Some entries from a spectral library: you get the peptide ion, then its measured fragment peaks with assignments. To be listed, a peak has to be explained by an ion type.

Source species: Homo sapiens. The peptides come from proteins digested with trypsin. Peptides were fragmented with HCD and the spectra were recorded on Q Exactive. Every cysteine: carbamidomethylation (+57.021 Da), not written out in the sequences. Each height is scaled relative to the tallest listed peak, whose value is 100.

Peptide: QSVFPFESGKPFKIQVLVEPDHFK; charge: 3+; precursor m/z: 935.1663
110.071|37 H immonium
120.080|100 F immonium
129.102|54 y1-H2O
147.112|12 y1
188.101|11 a2
198.087|24 b2-H2O
216.097|52 b2
217.132|19 int FP-CO
245.128|22 int FP
287.170|11 a3
294.180|15 y2
297.154|63 b3-H2O
298.139|10 b3-NH3
315.165|80 b3
374.170|19 int PFE
431.238|36 y3
444.222|20 b4-H2O
445.208|11 b4-NH3
462.233|13 b4
643.317|52 y5
646.316|26 int PFESGK
754.347|11 y6-H2O
772.360|20 y6
871.426|26 y7
929.160|16 parent-H2O+++
929.492|30 parent-NH3+++
984.512|32 y8
1049.565|10 y18++
1065.573|12 y9-H2O
1083.577|19 y9
1162.628|12 y20-H2O++
1171.628|80 y20++
1211.638|15 y10
1324.716|13 y11
1696.950|17 y14
1697.939|19 y14 isotope
Match confidence: high

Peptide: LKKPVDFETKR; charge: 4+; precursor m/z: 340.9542
120.081|95 F immonium
175.119|73 y1
193.629|13 y3-H2O++
202.634|71 y3++
258.149|14 y4-H2O++
286.186|11 y2-NH3
303.214|39 y2
312.155|25 int PVD
331.685|7 y5-H2O++
398.202|29 y6++
404.261|66 y3
416.575|14 y10+++
440.247|10 int KPVD
447.739|14 y7++
487.260|16 y8-H2O++
496.262|100 y8++
515.294|7 y4-H2O
533.303|54 y4
680.374|36 y5
795.397|76 y6
894.470|30 y7
991.520|10 y8
Match confidence: high

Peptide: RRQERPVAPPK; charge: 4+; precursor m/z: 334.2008
129.102|5 y1-H2O
130.086|3 y1-NH3
147.113|4 y1
226.155|1 y2-H2O
244.166|3 y2
285.659|1 b4++
308.182|13 b7+++
331.861|100 b8+++
341.220|3 y3
355.198|4 b5-NH3++
363.709|1 b5++
364.212|18 b9+++
396.563|1 b10+++
453.256|5 b7-NH3++
461.771|4 b7++
488.775|8 b8-NH3++
497.288|11 b8++
Match confidence: high

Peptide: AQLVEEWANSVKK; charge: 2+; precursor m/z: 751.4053
129.102|47 y1-H2O
130.086|10 y1-NH3
147.113|17 y1
172.107|4 a2
183.077|24 b2-NH3
185.165|9 int LV-CO
200.103|100 b2
213.159|6 int LV
275.208|7 y2
313.187|49 b3
384.262|4 a4
412.255|6 b4
461.310|4 y4
575.351|8 y5
646.388|12 y6
651.855|6 y11++
670.337|4 b6
832.467|17 y7
961.510|17 y8
1072.546|5 y9-H2O
1090.554|38 y9
1189.621|27 y10
1302.707|19 y11
Match confidence: high

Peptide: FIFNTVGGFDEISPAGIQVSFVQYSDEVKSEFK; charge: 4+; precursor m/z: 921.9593
120.081|100 F immonium
129.102|42 y1-H2O
136.075|65 Y immonium
141.101|10 int PA-CO
143.118|12 int GI-CO
147.112|13 y1
169.097|13 int PA
171.112|11 int GI
173.128|12 int TV-CO
185.091|11 int SP
200.138|10 int QV-CO
201.123|18 int TV
226.117|23 int PAG
228.133|10 int QV
233.164|30 a2
242.149|11 int IQ
245.075|19 int DE
261.159|19 b2
294.180|14 y2
299.171|12 int GIQ
339.201|18 int PAGI
467.262|13 int PAGIQ
510.255|11 y4
638.348|12 y5
704.375|11 b6-H2O
722.387|11 b6
753.382|17 y20+++
782.398|11 y21+++
846.915|9 y14++
960.471|13 y16++
983.488|11 b9
1045.514|16 y18++
1068.525|22 y9
1129.573|47 y20++
1173.089|20 y21++
1210.558|10 b11-NH3
1227.567|21 b11
1231.584|17 y10
1359.644|18 y11
1458.703|9 y12
1692.809|14 y14
1693.812|16 y14 isotope
Match confidence: high